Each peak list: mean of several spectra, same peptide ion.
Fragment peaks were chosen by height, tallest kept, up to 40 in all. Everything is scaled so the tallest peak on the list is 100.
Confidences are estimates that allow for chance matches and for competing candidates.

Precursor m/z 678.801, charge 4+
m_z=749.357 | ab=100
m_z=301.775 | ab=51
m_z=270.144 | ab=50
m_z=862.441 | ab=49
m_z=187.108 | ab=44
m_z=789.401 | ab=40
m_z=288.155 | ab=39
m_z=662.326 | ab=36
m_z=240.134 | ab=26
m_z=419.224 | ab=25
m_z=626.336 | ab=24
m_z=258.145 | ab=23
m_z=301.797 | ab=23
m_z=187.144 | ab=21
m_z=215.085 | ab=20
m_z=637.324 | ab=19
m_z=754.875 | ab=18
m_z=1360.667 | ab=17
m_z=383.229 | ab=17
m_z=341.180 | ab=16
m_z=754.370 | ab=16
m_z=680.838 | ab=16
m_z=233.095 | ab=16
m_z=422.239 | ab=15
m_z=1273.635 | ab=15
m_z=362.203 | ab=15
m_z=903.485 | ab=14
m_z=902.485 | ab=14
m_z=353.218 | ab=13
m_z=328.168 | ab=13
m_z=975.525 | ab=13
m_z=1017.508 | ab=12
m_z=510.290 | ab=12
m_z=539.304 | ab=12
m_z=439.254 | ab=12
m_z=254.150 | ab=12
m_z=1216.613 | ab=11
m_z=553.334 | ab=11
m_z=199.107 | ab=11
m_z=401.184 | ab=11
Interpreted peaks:
ion	m/z
y3 +NTK	362.20
y4 +G	419.22
y6 +GW	662.33
y7 +S	749.36
y8 +I	862.44
y9 +L	975.53
b3 +VAS	258.15
b3-H2O	240.13
b4-H2O	353.22
b6-H2O	553.33
int SIS-H2O	270.14
int SIS	288.16
Top hit: VASISLPT(ph)SCASAGT(ph)QCLISGWGNTK, speculative; alternatively VASISLPTSCAS(ph)AGT(ph)QCLISGWGNTK, speculative; alternatively VASISLPTS(ph)CASAGT(ph)QCLISGWGNTK, speculative; alternatively VASIS(ph)LPTSCASAGT(ph)QCLISGWGNTK, speculative
The site of the modification is ambiguous.

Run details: The sample was obtained from Escherichia coli. Fragmentation: HCD.